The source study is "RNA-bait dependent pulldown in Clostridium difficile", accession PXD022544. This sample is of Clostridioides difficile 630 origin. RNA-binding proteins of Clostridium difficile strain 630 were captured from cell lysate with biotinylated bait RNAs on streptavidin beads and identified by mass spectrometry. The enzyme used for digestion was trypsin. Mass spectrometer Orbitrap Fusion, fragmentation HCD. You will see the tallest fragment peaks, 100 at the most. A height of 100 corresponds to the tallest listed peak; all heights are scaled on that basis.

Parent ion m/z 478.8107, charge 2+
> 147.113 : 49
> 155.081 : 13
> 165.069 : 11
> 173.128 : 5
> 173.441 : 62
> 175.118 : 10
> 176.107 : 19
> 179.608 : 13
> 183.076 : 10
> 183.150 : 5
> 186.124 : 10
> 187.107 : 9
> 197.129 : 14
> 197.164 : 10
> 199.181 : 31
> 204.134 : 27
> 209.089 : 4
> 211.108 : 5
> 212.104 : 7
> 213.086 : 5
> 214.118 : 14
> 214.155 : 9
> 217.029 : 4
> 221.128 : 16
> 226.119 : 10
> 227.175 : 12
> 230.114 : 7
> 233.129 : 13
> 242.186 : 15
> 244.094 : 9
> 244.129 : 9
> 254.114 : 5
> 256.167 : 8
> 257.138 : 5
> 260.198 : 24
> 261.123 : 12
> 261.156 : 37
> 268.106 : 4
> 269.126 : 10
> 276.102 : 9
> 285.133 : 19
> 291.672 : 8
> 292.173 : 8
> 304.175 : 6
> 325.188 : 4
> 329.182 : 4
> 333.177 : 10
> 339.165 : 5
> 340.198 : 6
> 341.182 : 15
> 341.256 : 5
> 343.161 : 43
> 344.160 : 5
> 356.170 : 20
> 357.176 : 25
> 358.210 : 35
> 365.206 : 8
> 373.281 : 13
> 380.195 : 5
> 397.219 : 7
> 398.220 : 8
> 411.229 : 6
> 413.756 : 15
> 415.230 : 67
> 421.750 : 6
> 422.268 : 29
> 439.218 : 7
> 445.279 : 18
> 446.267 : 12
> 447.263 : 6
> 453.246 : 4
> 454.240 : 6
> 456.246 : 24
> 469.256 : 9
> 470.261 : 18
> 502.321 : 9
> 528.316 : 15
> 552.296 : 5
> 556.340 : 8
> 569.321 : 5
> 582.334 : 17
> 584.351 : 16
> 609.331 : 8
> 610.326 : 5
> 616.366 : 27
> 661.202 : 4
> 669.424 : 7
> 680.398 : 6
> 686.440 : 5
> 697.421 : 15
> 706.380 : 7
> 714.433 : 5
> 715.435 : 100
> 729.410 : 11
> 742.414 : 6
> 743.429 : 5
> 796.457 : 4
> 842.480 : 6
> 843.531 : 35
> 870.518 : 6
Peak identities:
147.113: y1
260.198: y2
373.281: y3
502.321: y4
616.366: y5
715.435: y6
843.531: y7
422.268: y7 2+
242.186: b2
341.256: b3
697.421: b6
413.756: y7-NH3 2+
680.398: b6-NH3
339.165: internal NEL-H2O
343.161: internal VNE
357.176: internal NEL
456.246: internal VNEL
470.261: internal NELL
Hits:
#1 IKVNELLK (0.99)
Formula: C44H81N11O12
Monoisotopic mass: 955.6066 Da
Precursor mass error: +0.2 ppm
Share of listed intensity explained: 33%
Cleavages seen: 7 of 7
Protein match: Glycine--tRNA ligase beta subunit (glyS, Q182B8)
Position in protein: 620-627
Organism: Clostridioides difficile
Order taken from the database: none